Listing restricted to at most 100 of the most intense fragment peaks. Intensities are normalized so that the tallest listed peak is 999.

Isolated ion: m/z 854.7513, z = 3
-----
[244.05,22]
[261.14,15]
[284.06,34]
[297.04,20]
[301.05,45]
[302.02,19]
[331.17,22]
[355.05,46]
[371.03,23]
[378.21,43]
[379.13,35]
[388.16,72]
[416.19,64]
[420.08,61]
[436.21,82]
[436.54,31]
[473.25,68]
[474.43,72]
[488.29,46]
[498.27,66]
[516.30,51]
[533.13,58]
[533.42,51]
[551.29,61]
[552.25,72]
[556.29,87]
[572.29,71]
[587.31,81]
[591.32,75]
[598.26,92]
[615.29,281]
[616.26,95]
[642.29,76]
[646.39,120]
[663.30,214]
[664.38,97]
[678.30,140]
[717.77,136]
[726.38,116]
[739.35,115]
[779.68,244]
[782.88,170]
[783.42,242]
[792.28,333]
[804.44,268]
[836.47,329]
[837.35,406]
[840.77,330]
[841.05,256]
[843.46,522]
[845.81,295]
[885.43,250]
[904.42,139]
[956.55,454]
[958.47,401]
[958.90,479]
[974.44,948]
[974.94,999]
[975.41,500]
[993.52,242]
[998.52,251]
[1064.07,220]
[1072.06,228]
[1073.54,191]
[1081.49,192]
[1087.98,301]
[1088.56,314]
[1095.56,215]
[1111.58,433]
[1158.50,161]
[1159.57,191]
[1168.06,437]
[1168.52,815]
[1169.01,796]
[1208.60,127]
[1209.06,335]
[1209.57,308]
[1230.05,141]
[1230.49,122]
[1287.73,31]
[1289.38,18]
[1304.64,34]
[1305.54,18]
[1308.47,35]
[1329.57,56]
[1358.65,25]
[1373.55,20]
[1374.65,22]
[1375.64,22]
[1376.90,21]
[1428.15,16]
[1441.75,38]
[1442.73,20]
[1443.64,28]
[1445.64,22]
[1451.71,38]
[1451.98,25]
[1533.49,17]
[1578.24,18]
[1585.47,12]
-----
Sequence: LAEDNDVQIIGC(cam)LQSLELN(deam)GMTK
P(correct): 65%
Other possibilities: LAEDNDVQIIGC(cam)LQ(deam)SLELNGMTK (15%)
Measured neutral mass: 2561.232 Da
Peak identities for the leading candidate: 436.21 -> y4; 551.29 -> y5; 556.29 -> b10 2+; 646.39 -> y6-H2O; 664.38 -> y6; 726.38 -> y13 2+; 739.35 -> b7-H2O; 782.88 -> y14 2+; 885.43 -> b8; 993.52 -> y9; 998.52 -> b9; 1064.07 -> b19 2+; 1111.58 -> b10; 1158.50 -> b21 2+; 1168.52 -> b11; 1209.06 -> b22 2+; 1441.75 -> b13; 1442.73 -> b13 13C; 1451.71 -> y13

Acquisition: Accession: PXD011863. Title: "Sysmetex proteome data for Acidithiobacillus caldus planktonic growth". Derived from Acidithiobacillus caldus. The sample: material: planktonic cells. Cleavage enzyme: trypsin. The measurements were made on LTQ Orbitrap Elite. Fragment tolerance: 0.5 m/z.